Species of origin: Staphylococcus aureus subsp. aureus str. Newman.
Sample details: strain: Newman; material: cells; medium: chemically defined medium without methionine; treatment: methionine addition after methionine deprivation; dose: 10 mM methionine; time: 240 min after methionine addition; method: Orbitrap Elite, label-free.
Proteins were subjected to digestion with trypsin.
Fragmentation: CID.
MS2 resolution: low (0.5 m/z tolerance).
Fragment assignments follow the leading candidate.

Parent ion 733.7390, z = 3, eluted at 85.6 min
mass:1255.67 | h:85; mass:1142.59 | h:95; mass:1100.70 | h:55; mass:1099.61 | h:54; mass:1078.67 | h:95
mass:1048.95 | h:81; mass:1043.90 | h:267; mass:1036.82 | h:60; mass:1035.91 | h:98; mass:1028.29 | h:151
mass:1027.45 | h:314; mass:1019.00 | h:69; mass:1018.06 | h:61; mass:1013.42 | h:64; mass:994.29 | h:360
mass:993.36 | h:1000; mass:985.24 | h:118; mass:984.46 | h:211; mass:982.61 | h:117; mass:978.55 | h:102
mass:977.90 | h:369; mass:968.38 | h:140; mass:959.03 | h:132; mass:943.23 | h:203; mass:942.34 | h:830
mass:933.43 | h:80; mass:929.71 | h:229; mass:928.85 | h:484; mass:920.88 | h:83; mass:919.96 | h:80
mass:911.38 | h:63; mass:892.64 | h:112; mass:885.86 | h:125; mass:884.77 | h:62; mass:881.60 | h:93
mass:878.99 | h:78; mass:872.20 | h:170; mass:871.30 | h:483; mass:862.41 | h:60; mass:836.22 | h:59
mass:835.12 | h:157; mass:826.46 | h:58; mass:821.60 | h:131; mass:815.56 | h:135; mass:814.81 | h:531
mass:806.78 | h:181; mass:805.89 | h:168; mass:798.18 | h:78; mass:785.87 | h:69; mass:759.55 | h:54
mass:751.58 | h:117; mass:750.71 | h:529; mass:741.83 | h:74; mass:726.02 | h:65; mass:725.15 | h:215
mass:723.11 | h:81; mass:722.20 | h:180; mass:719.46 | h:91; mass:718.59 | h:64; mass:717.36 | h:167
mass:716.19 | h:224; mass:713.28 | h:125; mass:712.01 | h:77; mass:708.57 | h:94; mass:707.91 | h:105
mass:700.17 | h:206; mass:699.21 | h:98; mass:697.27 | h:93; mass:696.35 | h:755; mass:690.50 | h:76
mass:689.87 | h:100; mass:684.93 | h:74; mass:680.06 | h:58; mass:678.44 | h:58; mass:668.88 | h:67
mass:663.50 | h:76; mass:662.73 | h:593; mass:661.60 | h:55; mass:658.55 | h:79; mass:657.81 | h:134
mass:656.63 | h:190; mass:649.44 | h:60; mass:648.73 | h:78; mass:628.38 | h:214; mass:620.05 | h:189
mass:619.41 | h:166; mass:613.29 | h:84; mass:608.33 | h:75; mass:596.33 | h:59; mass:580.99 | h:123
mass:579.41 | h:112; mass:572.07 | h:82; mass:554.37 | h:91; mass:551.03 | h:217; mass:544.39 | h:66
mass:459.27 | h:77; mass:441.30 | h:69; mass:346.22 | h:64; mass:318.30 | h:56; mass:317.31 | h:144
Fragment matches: y3+ at 317.31 | b4+ at 459.27 | b5-H2O+ at 554.37 | y11++ at 608.33 | b11-H2O++ or y17+++ at 619.41 | b11++ or b17+++ at 628.38 | y18+++ at 662.73 | b12++ at 684.93 | y19+++ at 696.35 | y13++ at 722.20 | y14++ at 750.71 | y15++ at 814.81 | b15++ at 835.12 | y16++ at 871.30 | b16++ at 884.77 | y17++ at 928.85 | b17++ at 942.34 | b18++ at 977.90 | b9+ at 984.46 | y18++ at 993.36 | b19++ at 1027.45 | y19++ at 1043.90 | b10+ at 1099.61 | y10+ at 1100.70 | b11+ at 1255.67
Call: LTEDIQGKVDRLNSVVDAVK
Probability correct: 0.99
Monoisotopic mass: 2198.1907 Da; Precursor error: +2.0 ppm; Bonds covered: 16 of 19; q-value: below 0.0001; Source protein: UPF0478 protein SAV1739 (SAV1739, Q99TC5); Location: 65-84; Taxon: Staphylococcus aureus; Measured neutral mass: 2198.195 Da; Residues the ladder does not order: K8-V9, N13-V15